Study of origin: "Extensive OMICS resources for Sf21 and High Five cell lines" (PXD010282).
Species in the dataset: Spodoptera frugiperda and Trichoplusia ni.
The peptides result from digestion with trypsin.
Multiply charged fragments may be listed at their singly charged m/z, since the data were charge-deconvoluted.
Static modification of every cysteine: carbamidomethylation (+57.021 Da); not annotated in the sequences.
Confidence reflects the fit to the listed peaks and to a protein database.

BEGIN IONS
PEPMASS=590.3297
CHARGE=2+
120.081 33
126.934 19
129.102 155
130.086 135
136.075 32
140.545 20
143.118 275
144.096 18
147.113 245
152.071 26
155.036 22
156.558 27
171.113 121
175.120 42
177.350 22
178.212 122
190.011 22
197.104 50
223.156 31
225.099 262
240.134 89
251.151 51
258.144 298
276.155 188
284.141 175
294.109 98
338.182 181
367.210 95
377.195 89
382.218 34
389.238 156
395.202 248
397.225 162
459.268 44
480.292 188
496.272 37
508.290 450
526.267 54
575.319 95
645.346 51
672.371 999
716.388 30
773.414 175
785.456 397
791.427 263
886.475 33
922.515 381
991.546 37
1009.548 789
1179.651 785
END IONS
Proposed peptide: AVSHLPWIEK
Conf.: 99%
PTMs: none; Elemental formula: C56H86N14O14; Theoretical neutral mass: 1178.6448 Da; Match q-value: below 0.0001; Taxon: Trichoplusia ni; Measured neutral mass: 1178.645 Da
Annotation: 147.113 [y1], 276.155 [y2], 389.238 [y3], 575.319 [y4], 672.371 [y5], 785.456 [y6], 922.515 [y7], 1009.548 [y8], 171.113 [b2], 258.144 [b3], 395.202 [b4], 508.290 [b5], 791.427 [b7], 129.102 [y1-18], 130.086 [y1-17], 991.546 [y8-18], 496.272 [y8-18(2+)], 240.134 [b3-18], 377.195 [b4-18], 773.414 [b7-18], 143.118 [a2], 367.210 [a4], 480.292 [a5], 1179.651 [precursor], 197.104 [int SH-28], 223.156 [int HL-28], 225.099 [int SH], 251.151 [int HL], 284.141 [int PW], 338.182 [int SHL], 397.225 [int LPW], 526.267 [int PWIE]